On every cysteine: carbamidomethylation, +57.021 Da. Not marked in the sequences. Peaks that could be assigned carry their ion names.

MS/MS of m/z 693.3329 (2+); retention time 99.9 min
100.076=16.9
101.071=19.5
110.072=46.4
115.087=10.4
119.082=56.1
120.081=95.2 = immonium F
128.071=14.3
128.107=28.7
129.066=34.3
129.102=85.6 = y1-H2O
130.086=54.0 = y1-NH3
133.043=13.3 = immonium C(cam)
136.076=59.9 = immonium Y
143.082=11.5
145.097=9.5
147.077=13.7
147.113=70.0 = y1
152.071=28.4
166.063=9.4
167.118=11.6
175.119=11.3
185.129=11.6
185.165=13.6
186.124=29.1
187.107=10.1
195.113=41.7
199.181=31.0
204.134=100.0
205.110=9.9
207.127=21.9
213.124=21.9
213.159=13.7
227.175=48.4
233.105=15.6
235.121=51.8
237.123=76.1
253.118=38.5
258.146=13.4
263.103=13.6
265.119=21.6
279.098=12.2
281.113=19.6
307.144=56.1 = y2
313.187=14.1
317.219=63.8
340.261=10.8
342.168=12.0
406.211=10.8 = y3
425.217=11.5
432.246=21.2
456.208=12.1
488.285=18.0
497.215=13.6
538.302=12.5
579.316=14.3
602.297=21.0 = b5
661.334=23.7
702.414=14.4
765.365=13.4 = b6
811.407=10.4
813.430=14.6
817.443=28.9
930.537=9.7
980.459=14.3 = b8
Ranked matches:
* (ac)-PMFAIYTNVCK - 99%
Mods: acetylation on the N-terminus; Elemental formula: C63H96N14O17S2; Calculated monoisotopic mass: 1384.6519 Da; Mass error: -0.5 ppm; Share of listed intensity explained: 28%; Cleavages seen: 5 of 10; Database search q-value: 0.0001; Order taken from the database: P1-I5, T7-N8

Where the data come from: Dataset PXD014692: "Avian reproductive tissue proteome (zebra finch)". The biological source of the sample is Taeniopygia guttata. Conditions of this sample: run type: fraction series; extract: RIPA buffer protein extract, SDS-PAGE in-gel tryptic digest. Protease for the digest: trypsin. Fragmentation by HCD; spectra measured on Q Exactive.